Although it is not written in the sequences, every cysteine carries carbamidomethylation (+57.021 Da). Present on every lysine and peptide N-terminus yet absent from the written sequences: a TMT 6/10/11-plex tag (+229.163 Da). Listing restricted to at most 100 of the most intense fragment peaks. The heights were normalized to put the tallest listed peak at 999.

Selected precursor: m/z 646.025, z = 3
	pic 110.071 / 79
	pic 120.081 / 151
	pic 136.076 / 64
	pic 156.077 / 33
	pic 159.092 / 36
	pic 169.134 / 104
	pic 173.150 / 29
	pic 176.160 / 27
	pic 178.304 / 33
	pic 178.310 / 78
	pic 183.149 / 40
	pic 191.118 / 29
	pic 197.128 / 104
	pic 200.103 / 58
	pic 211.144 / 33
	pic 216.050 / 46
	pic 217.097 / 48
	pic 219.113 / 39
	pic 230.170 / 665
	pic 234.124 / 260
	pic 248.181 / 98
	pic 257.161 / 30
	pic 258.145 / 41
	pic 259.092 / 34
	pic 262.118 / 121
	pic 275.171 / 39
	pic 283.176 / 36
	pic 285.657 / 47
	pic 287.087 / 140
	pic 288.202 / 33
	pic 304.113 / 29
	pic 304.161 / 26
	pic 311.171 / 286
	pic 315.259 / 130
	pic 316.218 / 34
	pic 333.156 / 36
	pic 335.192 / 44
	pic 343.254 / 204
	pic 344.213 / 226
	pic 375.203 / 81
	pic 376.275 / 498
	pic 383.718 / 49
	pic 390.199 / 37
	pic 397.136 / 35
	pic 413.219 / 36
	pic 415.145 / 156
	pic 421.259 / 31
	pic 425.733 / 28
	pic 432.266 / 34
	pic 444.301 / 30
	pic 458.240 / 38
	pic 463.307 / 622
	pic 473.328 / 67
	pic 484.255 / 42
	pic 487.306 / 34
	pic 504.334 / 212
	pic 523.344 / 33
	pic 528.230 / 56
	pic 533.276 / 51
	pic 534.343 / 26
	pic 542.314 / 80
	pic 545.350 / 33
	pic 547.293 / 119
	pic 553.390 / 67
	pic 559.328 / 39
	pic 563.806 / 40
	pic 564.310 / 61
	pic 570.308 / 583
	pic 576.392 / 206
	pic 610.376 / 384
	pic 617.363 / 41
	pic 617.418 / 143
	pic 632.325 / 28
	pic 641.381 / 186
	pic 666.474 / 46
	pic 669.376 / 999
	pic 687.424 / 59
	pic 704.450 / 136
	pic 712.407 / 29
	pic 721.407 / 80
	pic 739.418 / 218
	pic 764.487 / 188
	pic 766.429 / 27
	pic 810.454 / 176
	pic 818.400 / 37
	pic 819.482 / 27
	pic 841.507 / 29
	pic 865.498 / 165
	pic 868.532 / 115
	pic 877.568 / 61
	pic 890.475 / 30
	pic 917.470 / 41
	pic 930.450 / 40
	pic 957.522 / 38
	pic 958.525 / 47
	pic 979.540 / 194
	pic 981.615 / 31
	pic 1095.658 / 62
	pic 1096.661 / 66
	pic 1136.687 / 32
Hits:
* NPEVPVNFAEFSK, probability 99%
PTMs: only the fixed ones
Formula: C84[13C]8H140N18[15N]2O25
Theoretical neutral mass: 1935.0508 Da
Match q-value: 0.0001
From protein: High mobility group protein B3 (Hmgb3, O54879)
Organism: Mus musculus
Stretches of unproven order: P2-E3
Annotation: 120.081 is immonium F; 169.134 is VP-28 internal; 191.118 is FA-28 internal; 197.128 is VP internal; 219.113 is FA internal; 230.170 is intact tag; 234.124 is NF-28 internal; 262.118 is NF internal; 311.171 is PVN internal; 316.218 is a1; 333.156 is NFA internal; 344.213 is b1; 376.275 is y1; 458.240 is PVNF internal; 463.307 is y2; 542.314 is a3; 570.308 is b3; 610.376 is y3; 641.381 is a4; 669.376 is b4; 721.407 is y4-18; 739.418 is y4; 766.429 is b5; 810.454 is y5; 865.498 is b6; 957.522 is y6; 979.540 is b7

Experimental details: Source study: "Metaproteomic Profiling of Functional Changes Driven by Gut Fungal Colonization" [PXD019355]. The sample was obtained from Mus musculus. Experimental condition: material: jejunal tissue. Proteins were cut into peptides with trypsin. The spectra come from Orbitrap Fusion Lumos, and fragmentation was by HCD.